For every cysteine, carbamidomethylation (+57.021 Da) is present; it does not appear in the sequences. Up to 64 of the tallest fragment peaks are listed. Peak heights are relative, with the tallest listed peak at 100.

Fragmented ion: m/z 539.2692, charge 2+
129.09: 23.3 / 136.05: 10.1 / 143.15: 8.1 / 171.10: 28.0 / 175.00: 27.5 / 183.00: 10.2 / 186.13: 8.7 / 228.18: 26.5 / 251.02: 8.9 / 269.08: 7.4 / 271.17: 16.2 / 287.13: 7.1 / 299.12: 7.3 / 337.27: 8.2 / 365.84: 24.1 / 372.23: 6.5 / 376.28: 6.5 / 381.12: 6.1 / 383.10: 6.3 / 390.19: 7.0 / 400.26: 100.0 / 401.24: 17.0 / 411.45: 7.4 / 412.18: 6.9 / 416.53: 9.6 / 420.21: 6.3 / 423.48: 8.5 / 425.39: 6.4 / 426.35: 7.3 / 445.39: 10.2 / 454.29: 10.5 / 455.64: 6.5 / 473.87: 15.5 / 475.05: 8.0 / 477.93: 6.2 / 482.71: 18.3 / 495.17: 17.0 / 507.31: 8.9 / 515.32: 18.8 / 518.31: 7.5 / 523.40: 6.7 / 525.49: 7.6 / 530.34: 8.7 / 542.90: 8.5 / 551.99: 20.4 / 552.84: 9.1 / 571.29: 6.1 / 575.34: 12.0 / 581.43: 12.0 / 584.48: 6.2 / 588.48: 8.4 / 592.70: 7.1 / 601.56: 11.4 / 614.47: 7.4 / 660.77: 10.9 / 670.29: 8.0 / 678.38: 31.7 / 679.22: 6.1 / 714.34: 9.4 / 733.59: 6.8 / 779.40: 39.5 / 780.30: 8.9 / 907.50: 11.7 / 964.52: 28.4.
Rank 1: LGGATYDPQR (99%)
Precursor error: -1.1 ppm
Bond coverage: 6 of 9
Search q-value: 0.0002
Order taken from the database: D7-R10
Fragment matches:
129.09: 23.3 (?) / 136.05: 10.1 (immonium Y) / 143.15: 8.1 (a(2)) / 171.10: 28.0 (b(2)) / 175.00: 27.5 (?) / 183.00: 10.2 (?) / 186.13: 8.7 (?) / 228.18: 26.5 (b(3)) / 251.02: 8.9 (?) / 269.08: 7.4 (?) / 271.17: 16.2 (a(4)) / 287.13: 7.1 (?) / 299.12: 7.3 (b(4)) / 337.27: 8.2 (?) / 365.84: 24.1 (?) / 372.23: 6.5 (a(5)) / 376.28: 6.5 (?) / 381.12: 6.1 (?) / 383.10: 6.3 (?) / 390.19: 7.0 (y(6)++) / 400.26: 100.0 (y(3) or b(5)) / 401.24: 17.0 (?) / 411.45: 7.4 (?) / 412.18: 6.9 (?) / 416.53: 9.6 (?) / 420.21: 6.3 (?) / 423.48: 8.5 (?) / 425.39: 6.4 (?) / 426.35: 7.3 (?) / 445.39: 10.2 (?) / 454.29: 10.5 (y(8)++) / 455.64: 6.5 (?) / 473.87: 15.5 (?) / 475.05: 8.0 (?) / 477.93: 6.2 (?) / 482.71: 18.3 (y(9)++) / 495.17: 17.0 (?) / 507.31: 8.9 (?) / 515.32: 18.8 (y(4)) / 518.31: 7.5 (?) / 523.40: 6.7 (?) / 525.49: 7.6 (?) / 530.34: 8.7 (precursor-H2O++) / 542.90: 8.5 (?) / 551.99: 20.4 (?) / 552.84: 9.1 (?) / 571.29: 6.1 (?) / 575.34: 12.0 (?) / 581.43: 12.0 (?) / 584.48: 6.2 (?) / 588.48: 8.4 (?) / 592.70: 7.1 (?) / 601.56: 11.4 (?) / 614.47: 7.4 (?) / 660.77: 10.9 (?) / 670.29: 8.0 (?) / 678.38: 31.7 (y(5)) / 679.22: 6.1 (y(5) 13C) / 714.34: 9.4 (?) / 733.59: 6.8 (?) / 779.40: 39.5 (y(6)) / 780.30: 8.9 (y(6) 13C) / 907.50: 11.7 (y(8)) / 964.52: 28.4 (y(9)).

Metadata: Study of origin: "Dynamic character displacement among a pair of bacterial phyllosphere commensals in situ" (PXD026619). Species listed for the study: Rhizobium sp. Leaf68 and Sphingomonas sp. Leaf257. Cell pellets lysed in urea with sonication, reduced, alkylated, trypsin digested, C18 desalted; analysed by nanoUPLC on Orbitrap Fusion Tribrid, 3% ACN/0.1% FA resolubilization. The proteins were cleaved with trypsin. Fragmentation by HCD; spectra measured on Orbitrap Fusion. MS2 resolution: low (0.5 m/z tolerance).